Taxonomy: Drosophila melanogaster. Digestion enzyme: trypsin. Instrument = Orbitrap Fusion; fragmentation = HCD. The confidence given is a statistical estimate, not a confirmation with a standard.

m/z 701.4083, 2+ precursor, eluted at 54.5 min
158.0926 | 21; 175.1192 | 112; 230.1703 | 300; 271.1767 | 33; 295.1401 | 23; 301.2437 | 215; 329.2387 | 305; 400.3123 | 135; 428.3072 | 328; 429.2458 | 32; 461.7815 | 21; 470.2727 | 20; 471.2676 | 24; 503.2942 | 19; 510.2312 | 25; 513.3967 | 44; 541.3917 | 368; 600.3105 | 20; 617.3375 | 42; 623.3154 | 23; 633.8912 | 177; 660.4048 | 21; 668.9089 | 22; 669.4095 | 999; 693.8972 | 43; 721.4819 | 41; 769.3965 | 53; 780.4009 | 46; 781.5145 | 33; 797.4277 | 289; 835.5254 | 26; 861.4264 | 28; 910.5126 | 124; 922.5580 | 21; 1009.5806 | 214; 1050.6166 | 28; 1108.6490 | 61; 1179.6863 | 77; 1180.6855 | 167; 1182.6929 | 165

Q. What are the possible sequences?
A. [+229.1629]-VVLPM[+15.9949]NSQIR, 0.99

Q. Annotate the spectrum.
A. 158.0926 y1-NH3 | 175.1192 y1 | 230.1703 tag ion | 271.1767 y2-NH3 | 301.2437 a1 | 329.2387 b1 | 400.3123 a2 | 428.3072 b2 | 503.2942 y4 | 513.3967 a3 | 541.3917 b3 | 600.3105 y5-NH3 | 617.3375 y5 | 669.4095 precursor-CH4SO(2+) | 721.4819 b5-CH4SO | 797.4277 y7-CH4SO | 835.5254 b6-CH4SO | 861.4264 y7 | 910.5126 y8-CH4SO | 922.5580 b7-CH4SO | 1009.5806 y9-CH4SO | 1050.6166 b8-CH4SO

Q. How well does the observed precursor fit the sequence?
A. Theory gives m/z 701.4079; the error is then +0.6 ppm.

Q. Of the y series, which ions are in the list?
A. y1, y4, y5 and y7.

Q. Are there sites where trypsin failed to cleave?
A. None.

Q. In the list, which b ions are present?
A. b1, b2 and b3.